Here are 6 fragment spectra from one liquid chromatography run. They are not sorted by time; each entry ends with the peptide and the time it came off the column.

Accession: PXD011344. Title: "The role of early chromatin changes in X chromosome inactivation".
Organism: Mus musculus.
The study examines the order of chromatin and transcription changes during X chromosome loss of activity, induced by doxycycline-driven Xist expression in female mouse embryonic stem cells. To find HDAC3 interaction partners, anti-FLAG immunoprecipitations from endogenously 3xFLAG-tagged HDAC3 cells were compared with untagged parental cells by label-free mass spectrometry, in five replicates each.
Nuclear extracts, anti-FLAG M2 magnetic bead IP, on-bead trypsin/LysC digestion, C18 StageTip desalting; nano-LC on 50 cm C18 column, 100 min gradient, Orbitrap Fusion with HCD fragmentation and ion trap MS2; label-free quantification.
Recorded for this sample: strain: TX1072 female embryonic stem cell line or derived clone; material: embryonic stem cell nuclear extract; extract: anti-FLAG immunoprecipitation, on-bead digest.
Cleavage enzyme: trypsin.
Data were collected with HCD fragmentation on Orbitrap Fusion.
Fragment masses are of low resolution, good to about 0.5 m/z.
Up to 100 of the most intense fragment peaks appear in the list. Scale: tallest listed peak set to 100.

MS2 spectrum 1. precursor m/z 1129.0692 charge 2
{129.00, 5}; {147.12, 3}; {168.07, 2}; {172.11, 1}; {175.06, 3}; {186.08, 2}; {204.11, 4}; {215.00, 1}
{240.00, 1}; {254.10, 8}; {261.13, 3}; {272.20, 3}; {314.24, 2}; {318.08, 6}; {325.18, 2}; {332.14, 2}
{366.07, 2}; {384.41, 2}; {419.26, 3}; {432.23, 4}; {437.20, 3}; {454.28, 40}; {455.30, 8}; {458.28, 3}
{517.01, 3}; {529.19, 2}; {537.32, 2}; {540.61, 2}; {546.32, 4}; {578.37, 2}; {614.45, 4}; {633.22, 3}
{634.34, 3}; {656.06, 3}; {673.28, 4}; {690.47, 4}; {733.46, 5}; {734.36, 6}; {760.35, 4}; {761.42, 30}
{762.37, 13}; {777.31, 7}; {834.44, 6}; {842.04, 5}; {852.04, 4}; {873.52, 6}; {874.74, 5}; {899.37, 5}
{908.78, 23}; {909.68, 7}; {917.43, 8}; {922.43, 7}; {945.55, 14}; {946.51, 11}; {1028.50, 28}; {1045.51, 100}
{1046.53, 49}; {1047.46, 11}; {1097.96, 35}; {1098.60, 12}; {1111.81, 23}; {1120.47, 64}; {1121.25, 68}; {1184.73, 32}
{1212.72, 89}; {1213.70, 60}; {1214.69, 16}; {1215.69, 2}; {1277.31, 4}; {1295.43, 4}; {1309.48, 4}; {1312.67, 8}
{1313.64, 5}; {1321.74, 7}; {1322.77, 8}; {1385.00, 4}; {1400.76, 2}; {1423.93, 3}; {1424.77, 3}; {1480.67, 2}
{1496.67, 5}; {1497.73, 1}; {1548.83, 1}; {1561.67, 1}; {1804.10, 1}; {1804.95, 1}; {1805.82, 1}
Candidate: RPAEPPLPSPAVPGGGSGSNNGNK (confidence 0.99)
Assignments: {"147.12": "y1", "261.13": "y2", "318.08": "y3", "432.23": "y4", "546.32": "y5", "633.22": "y6", "690.47": "y7", "777.31": "y8", "834.44": "y9", "1045.51": "y12", "1312.67": "y15", "1496.67": "y17", "254.10": "b2", "325.18": "b3", "454.28": "b4", "761.42": "b7", "945.55": "b9", "1212.72": "b12", "1423.93": "b15", "529.19": "y5-17", "673.28": "y7-17", "760.35": "y8-17", "873.52": "y10-18", "1028.50": "y12-17", "437.20": "b4-17", "733.46": "a7", "917.43": "a9", "1184.73": "a12", "1120.47": "precursor-18^2", "455.30": "b4 13C", "762.37": "b7 13C", "1046.53": "y12 13C", "1213.70": "b12 13C", "1313.64": "y15 13C", "1424.77": "b15 13C", "1497.73": "y17 13C"}
Recorded at 29.2 min

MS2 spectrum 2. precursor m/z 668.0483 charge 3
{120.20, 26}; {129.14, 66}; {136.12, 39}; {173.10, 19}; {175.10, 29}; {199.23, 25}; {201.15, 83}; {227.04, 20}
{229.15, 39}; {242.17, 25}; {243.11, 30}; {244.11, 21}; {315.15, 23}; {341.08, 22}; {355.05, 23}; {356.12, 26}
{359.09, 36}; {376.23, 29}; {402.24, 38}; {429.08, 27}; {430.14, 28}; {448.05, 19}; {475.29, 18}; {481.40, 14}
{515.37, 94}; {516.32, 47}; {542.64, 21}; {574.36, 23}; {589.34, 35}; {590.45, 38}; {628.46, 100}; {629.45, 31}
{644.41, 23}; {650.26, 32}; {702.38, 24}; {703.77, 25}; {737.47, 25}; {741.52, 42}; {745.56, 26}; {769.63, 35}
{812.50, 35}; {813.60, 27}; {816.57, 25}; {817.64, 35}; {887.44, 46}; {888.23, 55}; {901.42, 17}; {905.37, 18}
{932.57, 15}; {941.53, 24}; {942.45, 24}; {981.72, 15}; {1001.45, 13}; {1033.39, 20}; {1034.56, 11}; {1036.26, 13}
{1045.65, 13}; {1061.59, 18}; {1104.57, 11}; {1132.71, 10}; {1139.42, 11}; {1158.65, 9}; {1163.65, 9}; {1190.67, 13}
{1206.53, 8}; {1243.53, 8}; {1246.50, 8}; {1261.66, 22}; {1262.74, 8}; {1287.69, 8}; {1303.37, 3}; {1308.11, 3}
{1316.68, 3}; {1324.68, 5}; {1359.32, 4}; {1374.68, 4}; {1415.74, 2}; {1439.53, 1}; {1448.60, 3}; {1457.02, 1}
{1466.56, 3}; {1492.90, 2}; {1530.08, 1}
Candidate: DIFVLKDTEEALLINLR (confidence 0.99)
Assignments: {"175.10": "y1", "402.24": "y3", "515.37": "y4", "628.46": "y5", "741.52": "y6", "812.50": "y7", "941.53": "y8", "887.44": "y15^2", "229.15": "b2", "376.23": "b3", "475.29": "b4", "359.09": "b6^2", "932.57": "b8", "1061.59": "b9", "1190.67": "b10", "1261.66": "b11", "1374.68": "b12", "201.15": "a2", "120.20": "imm(F)", "629.45": "y5 13C", "1262.74": "b11 13C"}
Recorded at 104.5 min

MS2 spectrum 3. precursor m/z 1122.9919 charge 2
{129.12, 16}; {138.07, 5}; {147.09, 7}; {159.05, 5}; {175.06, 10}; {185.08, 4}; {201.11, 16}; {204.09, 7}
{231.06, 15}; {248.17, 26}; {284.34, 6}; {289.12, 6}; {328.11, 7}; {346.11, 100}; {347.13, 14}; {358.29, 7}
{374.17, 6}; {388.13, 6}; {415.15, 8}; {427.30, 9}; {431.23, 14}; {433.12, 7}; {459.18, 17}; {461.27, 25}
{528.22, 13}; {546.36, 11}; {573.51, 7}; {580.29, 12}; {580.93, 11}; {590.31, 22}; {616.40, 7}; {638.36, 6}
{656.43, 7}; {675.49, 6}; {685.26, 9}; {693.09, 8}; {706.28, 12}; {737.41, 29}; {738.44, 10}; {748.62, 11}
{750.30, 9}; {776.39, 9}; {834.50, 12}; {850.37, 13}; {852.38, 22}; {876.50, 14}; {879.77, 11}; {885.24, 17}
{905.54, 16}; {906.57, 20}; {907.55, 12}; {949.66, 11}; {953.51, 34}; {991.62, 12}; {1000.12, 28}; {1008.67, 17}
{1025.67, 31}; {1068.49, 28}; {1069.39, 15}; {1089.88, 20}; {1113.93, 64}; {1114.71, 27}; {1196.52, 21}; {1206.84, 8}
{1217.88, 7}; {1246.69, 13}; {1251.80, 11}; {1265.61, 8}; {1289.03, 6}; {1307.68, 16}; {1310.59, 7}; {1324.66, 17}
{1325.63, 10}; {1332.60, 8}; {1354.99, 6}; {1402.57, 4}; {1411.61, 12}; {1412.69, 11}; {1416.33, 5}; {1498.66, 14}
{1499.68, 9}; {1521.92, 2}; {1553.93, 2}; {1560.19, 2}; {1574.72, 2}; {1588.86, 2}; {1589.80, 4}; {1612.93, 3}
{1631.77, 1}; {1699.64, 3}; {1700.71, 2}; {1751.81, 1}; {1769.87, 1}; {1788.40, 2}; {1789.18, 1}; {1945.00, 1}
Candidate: TEDISSNSSQQDTDFENVTK (confidence 0.99)
Assignments: {"147.09": "y1", "248.17": "y2", "461.27": "y4", "590.31": "y5", "737.41": "y6", "852.38": "y7", "953.51": "y8", "1068.49": "y9", "1196.52": "y10", "1324.66": "y11", "1411.61": "y12", "706.28": "y12^2", "1498.66": "y13", "750.30": "y13^2", "1699.64": "y15", "850.37": "y15^2", "231.06": "b2", "346.11": "b3", "459.18": "b4", "546.36": "b5", "129.12": "y1-18", "328.11": "b3-18", "528.22": "b5-18", "431.23": "a4", "834.50": "b8 or y7-18", "1113.93": "precursor-18^2", "738.44": "y6 13C", "1069.39": "y9 13C", "1325.63": "y11 13C", "1412.69": "y12 13C", "1499.68": "y13 13C", "1700.71": "y15 13C"}
Recorded at 35.5 min

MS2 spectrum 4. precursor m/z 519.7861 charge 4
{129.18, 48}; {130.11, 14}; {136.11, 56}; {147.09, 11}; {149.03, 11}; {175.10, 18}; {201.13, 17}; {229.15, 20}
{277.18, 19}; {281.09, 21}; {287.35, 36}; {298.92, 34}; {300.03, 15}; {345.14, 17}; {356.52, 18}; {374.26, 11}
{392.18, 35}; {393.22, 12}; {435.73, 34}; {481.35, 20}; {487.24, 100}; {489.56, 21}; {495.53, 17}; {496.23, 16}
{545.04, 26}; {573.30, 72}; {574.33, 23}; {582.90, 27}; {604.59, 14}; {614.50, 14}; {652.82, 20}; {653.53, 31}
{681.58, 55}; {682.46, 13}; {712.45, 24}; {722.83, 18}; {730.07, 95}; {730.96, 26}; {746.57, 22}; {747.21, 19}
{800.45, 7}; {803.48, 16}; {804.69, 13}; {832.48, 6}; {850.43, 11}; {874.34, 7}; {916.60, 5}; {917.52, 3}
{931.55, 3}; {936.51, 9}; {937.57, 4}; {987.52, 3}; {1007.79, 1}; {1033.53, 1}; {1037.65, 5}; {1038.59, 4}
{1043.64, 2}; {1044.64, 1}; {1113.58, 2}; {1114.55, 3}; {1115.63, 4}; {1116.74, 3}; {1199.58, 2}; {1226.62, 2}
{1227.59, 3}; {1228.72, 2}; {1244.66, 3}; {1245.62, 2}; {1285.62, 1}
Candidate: IDYLLPGPGLTHSPQPSKR (confidence 0.99)
Assignments: {"175.10": "y1", "712.45": "y6", "936.51": "y8", "1037.65": "y9", "604.59": "y11^2", "652.82": "y12^2", "435.73": "y12^3", "681.58": "y13^2", "730.07": "y14^2", "229.15": "b2", "392.18": "b3", "374.26": "b3-18", "201.13": "a2", "136.11": "imm(Y)", "393.22": "b3 13C", "937.57": "y8 13C", "1038.59": "y9 13C"}
Recorded at 40.4 min

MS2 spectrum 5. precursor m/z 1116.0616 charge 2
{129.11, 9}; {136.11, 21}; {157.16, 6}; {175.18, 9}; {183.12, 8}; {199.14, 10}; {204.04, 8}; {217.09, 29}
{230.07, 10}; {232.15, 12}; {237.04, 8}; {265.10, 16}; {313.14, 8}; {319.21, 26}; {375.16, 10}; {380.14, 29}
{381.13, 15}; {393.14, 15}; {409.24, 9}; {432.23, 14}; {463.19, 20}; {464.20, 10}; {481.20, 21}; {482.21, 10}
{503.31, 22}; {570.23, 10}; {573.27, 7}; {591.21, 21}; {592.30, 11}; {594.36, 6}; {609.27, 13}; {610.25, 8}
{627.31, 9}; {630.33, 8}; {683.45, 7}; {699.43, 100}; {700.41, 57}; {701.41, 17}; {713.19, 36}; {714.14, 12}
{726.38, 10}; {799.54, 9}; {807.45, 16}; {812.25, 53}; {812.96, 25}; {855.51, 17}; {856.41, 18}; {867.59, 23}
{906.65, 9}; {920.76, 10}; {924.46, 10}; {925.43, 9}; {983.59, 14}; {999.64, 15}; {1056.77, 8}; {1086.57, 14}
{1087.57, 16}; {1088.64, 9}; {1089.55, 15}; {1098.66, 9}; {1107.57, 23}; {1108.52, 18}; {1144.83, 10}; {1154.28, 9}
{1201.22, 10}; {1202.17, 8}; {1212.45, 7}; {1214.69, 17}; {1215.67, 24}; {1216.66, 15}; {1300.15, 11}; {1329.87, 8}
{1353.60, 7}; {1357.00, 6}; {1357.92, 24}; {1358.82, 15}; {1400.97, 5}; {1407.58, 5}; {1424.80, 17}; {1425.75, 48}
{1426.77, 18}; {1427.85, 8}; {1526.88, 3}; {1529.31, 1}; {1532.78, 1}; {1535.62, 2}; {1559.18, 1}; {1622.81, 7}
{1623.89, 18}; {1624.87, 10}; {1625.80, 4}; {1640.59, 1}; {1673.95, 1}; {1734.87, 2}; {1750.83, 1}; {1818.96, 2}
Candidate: SEYTQPTPIQCQGVPVALSGR (confidence 0.99)
Assignments: {"175.18": "y1", "232.15": "y2", "319.21": "y3", "432.23": "y4", "503.31": "y5", "699.43": "y7", "855.51": "y9", "983.59": "y10", "1086.57": "y11", "1214.69": "y12", "1424.80": "y14", "713.19": "y14^2", "1622.81": "y16", "812.25": "y16^2", "217.09": "b2", "380.14": "b3", "481.20": "b4", "609.27": "b5", "807.45": "b7", "1532.78": "b14", "157.16": "y1-18", "199.14": "b2-18", "463.19": "b4-18", "591.21": "b5-18", "136.11": "imm(Y)", "700.41": "y7 13C"}
Recorded at 66.0 min

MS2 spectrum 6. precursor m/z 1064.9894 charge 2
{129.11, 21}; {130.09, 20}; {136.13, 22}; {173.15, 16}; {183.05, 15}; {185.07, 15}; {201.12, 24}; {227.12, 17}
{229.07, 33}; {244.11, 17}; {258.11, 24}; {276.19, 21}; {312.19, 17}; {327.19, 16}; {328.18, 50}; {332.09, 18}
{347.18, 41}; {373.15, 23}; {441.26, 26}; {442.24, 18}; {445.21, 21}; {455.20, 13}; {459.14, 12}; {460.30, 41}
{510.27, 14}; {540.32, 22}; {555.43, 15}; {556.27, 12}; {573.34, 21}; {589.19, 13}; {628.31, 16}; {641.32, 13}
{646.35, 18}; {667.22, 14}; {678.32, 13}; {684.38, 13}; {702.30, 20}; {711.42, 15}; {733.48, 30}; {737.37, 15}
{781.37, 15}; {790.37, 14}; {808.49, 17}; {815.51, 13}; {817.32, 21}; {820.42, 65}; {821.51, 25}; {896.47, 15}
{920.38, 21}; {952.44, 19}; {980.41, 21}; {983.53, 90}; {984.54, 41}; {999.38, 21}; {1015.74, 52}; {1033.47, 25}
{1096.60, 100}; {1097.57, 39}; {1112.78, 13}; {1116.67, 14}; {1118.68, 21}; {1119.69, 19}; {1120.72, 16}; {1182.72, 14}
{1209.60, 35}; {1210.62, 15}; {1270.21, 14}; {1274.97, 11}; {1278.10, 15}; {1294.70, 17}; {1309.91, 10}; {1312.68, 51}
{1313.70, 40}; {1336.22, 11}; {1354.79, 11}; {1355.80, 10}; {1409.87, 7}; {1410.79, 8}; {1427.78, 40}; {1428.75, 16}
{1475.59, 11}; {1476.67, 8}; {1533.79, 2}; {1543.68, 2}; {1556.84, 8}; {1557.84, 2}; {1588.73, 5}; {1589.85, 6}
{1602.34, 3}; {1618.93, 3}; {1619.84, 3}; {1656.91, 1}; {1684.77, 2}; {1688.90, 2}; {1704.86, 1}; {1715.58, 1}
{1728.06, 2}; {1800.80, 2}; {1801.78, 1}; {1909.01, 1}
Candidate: LSEDQEDCILYSSWLAEK (confidence 0.99)
Assignments: {"276.19": "y2", "347.18": "y3", "460.30": "y4", "646.35": "y5", "733.48": "y6", "820.42": "y7", "983.53": "y8", "1096.60": "y9", "1209.60": "y10", "1312.68": "y11", "1427.78": "y12", "1556.84": "y13", "1684.77": "y14", "201.12": "b2", "445.21": "b4", "573.34": "b5", "702.30": "b6", "817.32": "b7", "920.38": "b8", "1033.47": "b9", "129.11": "y1-18", "258.11": "y2-18", "628.31": "y5-18", "1294.70": "y11-18", "1409.87": "y12-18", "1410.79": "y12-17", "183.05": "b2-18", "312.19": "b3-18", "684.38": "b6-18", "173.15": "a2", "136.13": "imm(Y)", "821.51": "y7 13C", "984.54": "y8 13C", "1097.57": "y9 13C", "1210.62": "y10 13C", "1313.70": "y11 13C", "1428.75": "y12 13C", "1557.84": "y13 13C"}
Recorded at 88.9 min